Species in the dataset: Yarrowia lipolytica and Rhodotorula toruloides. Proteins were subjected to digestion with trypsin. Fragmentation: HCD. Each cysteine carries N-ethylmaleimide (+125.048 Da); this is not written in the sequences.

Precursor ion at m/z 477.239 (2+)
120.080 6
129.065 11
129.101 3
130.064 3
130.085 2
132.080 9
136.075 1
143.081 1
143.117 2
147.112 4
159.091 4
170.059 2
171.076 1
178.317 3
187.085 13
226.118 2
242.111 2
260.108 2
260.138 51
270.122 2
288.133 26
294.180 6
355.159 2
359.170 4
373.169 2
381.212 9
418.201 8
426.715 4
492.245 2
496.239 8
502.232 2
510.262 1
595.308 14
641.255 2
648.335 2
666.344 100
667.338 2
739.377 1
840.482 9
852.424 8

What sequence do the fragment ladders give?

The 2+ precursor at m/z 477.239 corresponds to a neutral mass of 952.463 Da.

y series | from C-terminus | start H2O + H+ (19.018):
y1 147.112: +128.094 = K
y2 294.180: +147.068 = F
y3 381.212: +87.032 = S
y4 496.239: +115.027 = D
y5 595.308: +99.069 = V
y6 666.344: +71.036 = A
y7 852.424: +186.080 = W
From the last y ion up to MH+: 101.05 = T

For the b series, read from the N-terminus and start from a proton (1.007):
b2 288.133: +287.126 = a gap, perhaps M + R, or T + W
b3 359.170: +71.037 = A

The peptide in the match is TWAVDSFK, at 952.465 Da by calculation.

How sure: 99%
What each peak is:
- 147.11: y1
- 294.18: y2
- 381.21: y3
- 496.24: y4
- 595.31: y5
- 666.34: y6
- 852.42: y7
- 426.72: y7(2+)
- 288.13: b2
- 359.17: b3
- 129.10: y1-H2O
- 130.09: y1-NH3
- 648.34: y6-H2O
- 418.20: y7-NH3(2+)
- 270.12: b2-H2O
- 260.14: a2
- 373.17: int(AVDS)
- 120.08: imm(F)
- 159.09: imm(W)